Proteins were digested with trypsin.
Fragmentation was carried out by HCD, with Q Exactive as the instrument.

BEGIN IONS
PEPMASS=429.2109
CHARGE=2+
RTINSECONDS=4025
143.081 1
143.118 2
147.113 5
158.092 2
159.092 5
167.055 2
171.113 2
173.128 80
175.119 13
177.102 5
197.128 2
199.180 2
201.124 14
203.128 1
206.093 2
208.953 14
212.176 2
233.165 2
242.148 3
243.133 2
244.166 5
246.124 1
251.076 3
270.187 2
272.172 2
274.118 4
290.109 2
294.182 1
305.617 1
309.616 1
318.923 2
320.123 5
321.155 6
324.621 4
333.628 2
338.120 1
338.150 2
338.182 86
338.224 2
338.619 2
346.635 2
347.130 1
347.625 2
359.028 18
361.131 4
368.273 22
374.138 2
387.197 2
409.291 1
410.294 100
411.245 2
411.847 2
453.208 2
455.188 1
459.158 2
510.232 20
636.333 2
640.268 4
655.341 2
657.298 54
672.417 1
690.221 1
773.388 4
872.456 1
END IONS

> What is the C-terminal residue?
Arginine [R].

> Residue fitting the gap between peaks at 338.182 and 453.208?
It works out to 115.026, which fits aspartate (D) (residue mass 115.027).

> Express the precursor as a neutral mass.
Neutral mass: 856.407 Da; formula: (m/z − 1.00728) × 2.

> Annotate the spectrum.
175.119,y1
338.182,y2
453.208,y3
510.232,y4
657.298,y5
201.124,b2
158.092,y1-NH3
321.155,y2-NH3
640.268,y5-NH3
173.128,a2
320.123,int(FGD)

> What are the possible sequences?
SLFGDYR
Match confidence: confident

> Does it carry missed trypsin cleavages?
No site was missed.